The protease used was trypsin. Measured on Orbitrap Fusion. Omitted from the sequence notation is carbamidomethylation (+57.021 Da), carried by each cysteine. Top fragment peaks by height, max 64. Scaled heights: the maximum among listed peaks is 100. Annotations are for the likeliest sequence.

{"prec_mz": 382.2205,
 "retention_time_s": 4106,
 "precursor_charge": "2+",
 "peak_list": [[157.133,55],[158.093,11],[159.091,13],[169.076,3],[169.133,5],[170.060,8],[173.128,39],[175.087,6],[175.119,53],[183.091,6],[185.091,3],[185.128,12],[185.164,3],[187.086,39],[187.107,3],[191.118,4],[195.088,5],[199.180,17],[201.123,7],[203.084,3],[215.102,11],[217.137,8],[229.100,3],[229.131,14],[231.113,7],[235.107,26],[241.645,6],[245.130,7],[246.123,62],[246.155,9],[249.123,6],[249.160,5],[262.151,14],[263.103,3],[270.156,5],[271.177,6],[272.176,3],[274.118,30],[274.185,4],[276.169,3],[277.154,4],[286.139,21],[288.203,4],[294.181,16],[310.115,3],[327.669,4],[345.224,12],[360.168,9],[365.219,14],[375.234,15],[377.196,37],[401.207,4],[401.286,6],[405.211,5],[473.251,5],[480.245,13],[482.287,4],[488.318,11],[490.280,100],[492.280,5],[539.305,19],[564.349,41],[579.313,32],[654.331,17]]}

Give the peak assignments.
294.181 → y2
365.219 → y3
480.245 → y4
579.313 → y5
185.128 → b2
276.169 → y2-H2O
277.154 → y2-NH3
157.133 → a2

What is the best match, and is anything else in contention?
AIVDAFK
Estimated confidence: 98%
Lower-ranked matches: nothing close

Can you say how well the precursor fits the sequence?
Against the calculated m/z of 382.2211, the error is -1.5 ppm.

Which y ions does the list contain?
y2, y3, y4 and y5.